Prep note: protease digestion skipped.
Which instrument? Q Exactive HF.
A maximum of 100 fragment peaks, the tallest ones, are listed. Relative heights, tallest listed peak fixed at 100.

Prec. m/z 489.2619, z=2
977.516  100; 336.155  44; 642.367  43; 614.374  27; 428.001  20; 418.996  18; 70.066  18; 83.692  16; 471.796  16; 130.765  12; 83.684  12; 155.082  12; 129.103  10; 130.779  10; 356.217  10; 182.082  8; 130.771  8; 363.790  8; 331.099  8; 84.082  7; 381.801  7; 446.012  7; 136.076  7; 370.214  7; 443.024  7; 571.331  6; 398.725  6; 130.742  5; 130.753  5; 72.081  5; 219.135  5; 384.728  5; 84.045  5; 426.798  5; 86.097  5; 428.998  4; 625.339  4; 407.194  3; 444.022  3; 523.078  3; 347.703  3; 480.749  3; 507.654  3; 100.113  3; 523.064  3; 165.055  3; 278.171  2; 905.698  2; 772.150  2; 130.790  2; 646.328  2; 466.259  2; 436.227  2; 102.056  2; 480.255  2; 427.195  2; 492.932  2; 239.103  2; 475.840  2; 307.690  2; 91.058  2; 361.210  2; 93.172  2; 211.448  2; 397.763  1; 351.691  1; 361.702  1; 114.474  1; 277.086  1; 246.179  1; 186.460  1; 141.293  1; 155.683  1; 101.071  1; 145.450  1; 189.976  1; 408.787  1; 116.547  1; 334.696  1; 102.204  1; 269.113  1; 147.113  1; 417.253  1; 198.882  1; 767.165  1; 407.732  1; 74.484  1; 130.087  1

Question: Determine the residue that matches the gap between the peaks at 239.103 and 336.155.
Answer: Between the peaks lies a gap of 97.052, matching proline (P), for which the residue mass is 97.053.

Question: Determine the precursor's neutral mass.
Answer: 976.509 Da, obtained as 2 × (m/z − 1.00728).

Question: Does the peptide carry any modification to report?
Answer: No, nothing to report.

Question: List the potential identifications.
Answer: RKTGQAPGY
Match confidence: 98%
Other contenders: none in contention

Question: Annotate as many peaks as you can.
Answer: 70.066 is Imm-P, 84.045 is Imm-Q-NH3, 84.082 is Imm-K-NH3, 101.071 is Imm-Q, 136.076 is Imm-Y, 182.082 is y(1), 239.103 is y(2), 336.155 is y(3), 361.210 is b(7)-H2O^2, 361.702 is b(7)-NH3^2, 370.214 is b(7)^2, 398.725 is b(8)^2, 407.194 is y(4), 480.255 is precursor-H2O^2, 480.749 is precursor-NH3^2, 571.331 is b(5), 614.374 is a(6), 625.339 is b(6)-NH3, 642.367 is b(6), 977.516 is precursor

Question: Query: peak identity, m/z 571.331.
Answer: Ion: b(5). m/z: 571.331. Corresponds to the first 5 residues (RKTGQ), charge 1+.

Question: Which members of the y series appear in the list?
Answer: y1, y2, y3 and y4.

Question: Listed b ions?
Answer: b5, b6, b7 and b8.

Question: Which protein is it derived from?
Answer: Cytochrome c (CYCS, P99999), residues 39 to 47.